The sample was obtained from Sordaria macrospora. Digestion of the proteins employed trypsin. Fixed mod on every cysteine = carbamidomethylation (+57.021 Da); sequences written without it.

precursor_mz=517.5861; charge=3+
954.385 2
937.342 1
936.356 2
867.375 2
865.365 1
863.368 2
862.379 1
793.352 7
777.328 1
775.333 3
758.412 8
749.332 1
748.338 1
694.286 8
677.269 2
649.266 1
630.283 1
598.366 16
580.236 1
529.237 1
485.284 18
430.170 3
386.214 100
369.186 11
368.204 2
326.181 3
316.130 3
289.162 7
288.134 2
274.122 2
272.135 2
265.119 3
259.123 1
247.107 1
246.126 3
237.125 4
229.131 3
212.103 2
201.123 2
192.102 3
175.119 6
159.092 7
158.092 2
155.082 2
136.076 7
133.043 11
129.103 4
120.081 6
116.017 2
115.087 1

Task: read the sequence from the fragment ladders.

The 3+ precursor ion, m/z 517.5861, has neutral mass 1549.736 Da.

The y ladder begins at 19.018 (water plus a proton) and is read from the C-terminus:
y1 175.119: +156.101 = R
y 289.162: +114.043 = perhaps N, or G + G
y 386.214: +97.052 = P
y 485.284: +99.070 = V
y 598.366: +113.082 = L/I
From the final y ion to the whole peptide (MH+): 952.38 = a gap (residues unknown)

b ladder (N-terminus first), start = proton (1.007):
b2 265.119: +264.112 = maybe T + Y; order not shown
b4 580.236: +315.117 = maybe E + W; order not shown
b5 694.286: +114.050 = N
b6 793.352: +99.066 = V

b 793.352 plus y 598.366 differs from the neutral mass plus two protons by 160.03 = C(+57.02)

Combined: <gap 264.112><gap 315.117>NVCLVP<gap 114.043>R. These steps give only the mass of each gap. L is written for L/I.

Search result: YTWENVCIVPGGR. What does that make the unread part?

264.112 = YT (calculated 264.111)
315.117 = WE (calculated 315.122)
114.043 = GG (calculated 114.043)
Total: 1549.735 Da calculated, 1549.736 Da from the precursor.

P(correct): 0.99
Peaks accounted for: immonium C(cam) at 133.043; immonium Y at 136.076; int PG at 155.082; y_1-NH3 at 158.092; immonium W at 159.092; y_1 at 175.119; int PGG at 212.103; a_2 at 237.125; int CI-CO at 246.126; b_2-H2O at 247.107; b_2 at 265.119; y_3-NH3 at 272.135; int CI at 274.122; int TW at 288.134; y_3 at 289.162; int WE at 316.130; y_4-H2O at 368.204; y_4-NH3 at 369.186; y_4 at 386.214; int WEN at 430.170; y_5 at 485.284; int WENV at 529.237; b_4 at 580.236; y_6 at 598.366; b_5 at 694.286; b_6-H2O at 775.333; b_6 at 793.352; b_7-NH3 at 936.356